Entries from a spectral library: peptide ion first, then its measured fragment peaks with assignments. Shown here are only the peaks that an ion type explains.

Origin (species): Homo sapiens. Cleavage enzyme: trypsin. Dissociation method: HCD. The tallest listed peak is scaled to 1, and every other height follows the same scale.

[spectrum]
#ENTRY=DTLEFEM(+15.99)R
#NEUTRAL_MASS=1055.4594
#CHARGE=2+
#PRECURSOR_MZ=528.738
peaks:
120.08 / 0.038 "imm F"
175.12 / 0.117 "y1"
187.14 / 0.221 "internal TL-CO"
189.09 / 0.518 "a2"
197.13 / 0.052 "internal TL-H2O"
199.07 / 0.245 "b2-H2O"
215.14 / 0.304 "internal TL"
217.08 / 0.466 "b2"
243.13 / 0.283 "internal LE"
258.16 / 0.159 "y2-CH4SO"
312.15 / 0.497 "b3-H2O"
322.15 / 0.169 "y2"
330.17 / 0.100 "b3"
387.20 / 0.129 "y3-CH4SO"
420.70 / 0.059 "y6^2+"
441.19 / 0.021 "b4-H2O"
451.20 / 0.218 "y3"
459.21 / 0.056 "b4"
534.27 / 0.684 "y4-CH4SO"
598.26 / 1.000 "y4"
663.31 / 0.893 "y5-CH4SO"
709.30 / 0.168 "y5-H2O"
727.31 / 0.980 "y5"
776.39 / 0.439 "y6-CH4SO"
840.39 / 0.423 "y6"
P(correct): 0.99

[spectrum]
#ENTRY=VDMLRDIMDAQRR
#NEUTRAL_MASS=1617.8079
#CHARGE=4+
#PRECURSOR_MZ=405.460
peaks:
101.07 / 0.049 "imm Q"
104.05 / 0.196 "imm M"
112.09 / 0.098 "imm R-NH3"
175.12 / 0.231 "y1"
187.11 / 0.089 "a2"
215.10 / 0.062 "b2"
219.08 / 0.172 "internal DM-CO"
247.07 / 0.098 "internal DM"
257.15 / 0.034 "y4-NH3^2+"
265.66 / 1.000 "y4^2+"
314.19 / 0.036 "y2-NH3"
323.17 / 0.055 "y5^2+"
385.22 / 0.038 "internal LRD"
388.69 / 0.049 "y6^2+"
425.23 / 0.087 "y10^3+"
442.25 / 0.083 "y3-NH3"
445.24 / 0.255 "y7^2+"
468.91 / 0.585 "y11^3+"
502.75 / 0.141 "y8^2+"
507.25 / 0.777 "y12^3+"
513.29 / 0.116 "y4-NH3"
516.26 / 0.120 "internal DMLR"
530.31 / 0.031 "y4"
572.29 / 0.118 "y9-NH3^2+"
628.31 / 0.155 "y5-NH3"
628.83 / 0.248 "y10-NH3^2+"
759.35 / 0.067 "y6-NH3"
P(correct): 0.90